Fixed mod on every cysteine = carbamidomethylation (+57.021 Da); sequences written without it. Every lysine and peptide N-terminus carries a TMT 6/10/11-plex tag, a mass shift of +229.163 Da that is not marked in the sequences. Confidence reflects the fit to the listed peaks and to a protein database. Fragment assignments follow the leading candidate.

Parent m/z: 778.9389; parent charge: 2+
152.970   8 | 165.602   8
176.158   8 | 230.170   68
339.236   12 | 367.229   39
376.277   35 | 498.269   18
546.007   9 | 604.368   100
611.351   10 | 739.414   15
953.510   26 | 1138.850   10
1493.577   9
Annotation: 376.277 y1 +K, 604.368 y3 +PM, 367.229 b1 +H, 498.269 b2 +M, 611.351 b3 +L, 739.414 b4 +Q, 953.510 b6 +VD, 339.236 a1, 230.170 cleaved tag
Peptide: HMLQVDPMK, probability 99%
Monoisotopic mass: 1555.8620 Da | Matched intensity: 86% | Bond coverage: 6 of 8 | Organism: Homo sapiens | Measured neutral mass: 1555.863 Da

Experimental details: In terms of species, the sample is from Homo sapiens. The sample: material: lysate mix of HEK293, K-562, HepG2 cells and placenta; method: kinobeads pull-down, TMT labelled. Proteins were proteolysed with trypsin.